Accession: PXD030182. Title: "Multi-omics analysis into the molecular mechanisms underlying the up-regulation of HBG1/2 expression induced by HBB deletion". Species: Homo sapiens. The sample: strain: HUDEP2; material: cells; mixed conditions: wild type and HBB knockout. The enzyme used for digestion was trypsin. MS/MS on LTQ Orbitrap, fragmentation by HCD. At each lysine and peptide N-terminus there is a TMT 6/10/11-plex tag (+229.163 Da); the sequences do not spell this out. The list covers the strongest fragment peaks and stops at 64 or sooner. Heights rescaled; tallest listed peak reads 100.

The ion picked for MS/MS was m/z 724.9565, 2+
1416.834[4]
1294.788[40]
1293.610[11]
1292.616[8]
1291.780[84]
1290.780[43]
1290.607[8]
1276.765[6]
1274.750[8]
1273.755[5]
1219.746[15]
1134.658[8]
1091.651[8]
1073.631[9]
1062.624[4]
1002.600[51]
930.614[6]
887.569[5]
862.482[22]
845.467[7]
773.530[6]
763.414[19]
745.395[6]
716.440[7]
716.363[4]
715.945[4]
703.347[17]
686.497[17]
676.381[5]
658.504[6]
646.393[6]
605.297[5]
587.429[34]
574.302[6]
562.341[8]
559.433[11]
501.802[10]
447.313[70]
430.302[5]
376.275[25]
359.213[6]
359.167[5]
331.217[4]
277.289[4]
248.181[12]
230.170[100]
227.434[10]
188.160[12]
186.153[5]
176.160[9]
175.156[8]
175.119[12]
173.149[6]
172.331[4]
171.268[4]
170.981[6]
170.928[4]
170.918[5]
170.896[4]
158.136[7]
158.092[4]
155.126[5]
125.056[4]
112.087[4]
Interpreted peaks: 376.275: y1 | 447.313: y2 | 562.341: y3 | 676.381: y4 | 763.414: y5 | 862.482: y6 | 587.429: b1 | 686.497: b2 | 773.530: b3 | 887.569: b4 | 1002.600: b5 | 501.802: b5(2+) | 1073.631: b6 | 745.395: y5-18 | 559.433: a1 | 658.504: a2 | 715.945: p-18(2+) | 716.440: p-17(2+) | 230.170: whole tag
Candidates:
1. KVSNDAK [0.99]
Modifications: only the fixed ones | Error: +1.2 ppm | Cleavages seen: 6 of 6 | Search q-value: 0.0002 | Source protein: Protein disulfide-isomerase A4 (PDIA4, P13667) | Protein's organism: Homo sapiens | Precursor neutral mass: 1447.898 Da